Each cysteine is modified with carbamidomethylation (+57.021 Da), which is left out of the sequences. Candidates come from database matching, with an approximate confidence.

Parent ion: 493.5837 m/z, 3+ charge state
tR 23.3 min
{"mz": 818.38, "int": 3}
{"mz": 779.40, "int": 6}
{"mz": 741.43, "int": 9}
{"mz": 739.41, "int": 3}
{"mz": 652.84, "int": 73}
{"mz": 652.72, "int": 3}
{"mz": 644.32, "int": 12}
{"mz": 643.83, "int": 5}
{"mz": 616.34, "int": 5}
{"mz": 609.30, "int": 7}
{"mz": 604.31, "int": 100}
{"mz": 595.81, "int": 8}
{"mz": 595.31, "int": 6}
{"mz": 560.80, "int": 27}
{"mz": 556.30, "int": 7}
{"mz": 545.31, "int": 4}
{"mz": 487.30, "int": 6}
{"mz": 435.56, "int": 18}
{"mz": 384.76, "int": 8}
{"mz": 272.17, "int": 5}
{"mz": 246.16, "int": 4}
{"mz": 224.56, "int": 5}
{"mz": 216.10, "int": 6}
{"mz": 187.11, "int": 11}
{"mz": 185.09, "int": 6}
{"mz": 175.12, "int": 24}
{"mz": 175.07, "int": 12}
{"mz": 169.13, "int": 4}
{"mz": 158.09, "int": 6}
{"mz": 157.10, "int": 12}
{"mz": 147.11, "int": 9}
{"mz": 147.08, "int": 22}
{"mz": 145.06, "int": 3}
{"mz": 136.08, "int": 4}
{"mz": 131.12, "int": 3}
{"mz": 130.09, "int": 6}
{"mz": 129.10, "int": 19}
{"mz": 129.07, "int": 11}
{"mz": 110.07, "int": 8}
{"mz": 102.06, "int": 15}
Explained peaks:
y1 175.12
y2 246.16
y4 487.30
y5 616.34
y9²⁺ 560.80
y10²⁺ 604.31
y11²⁺ 652.84
y11³⁺ 435.56
b2 175.07
y1-NH3 158.09
y10-H2O²⁺ 595.31
y10-NH3²⁺ 595.81
y11-H2O²⁺ 643.83
y11-NH3²⁺ 644.32
a2 147.08
internal SG 145.06
internal SP-CO 157.10
internal SP 185.09
imm E 102.06
imm Y 136.08
Best hit: SSPSGQRYEQLAR
Reliability: 99%
Explained intensity: 73%
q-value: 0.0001
Source protein: Phospho-2-dehydro-3-deoxyheptonate aldolase (OGH68_09270, A0ABY6I3V9)
Position in protein: 197-209
Organism: Streptomyces peucetius
Measured neutral mass: 1477.729 Da

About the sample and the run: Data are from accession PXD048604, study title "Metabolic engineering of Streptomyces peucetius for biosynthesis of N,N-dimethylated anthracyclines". The analysed material came from Streptomyces peucetius subsp. caesius. Digested with trypsin. Note that the data were acquired on Q Exactive HF with HCD fragmentation.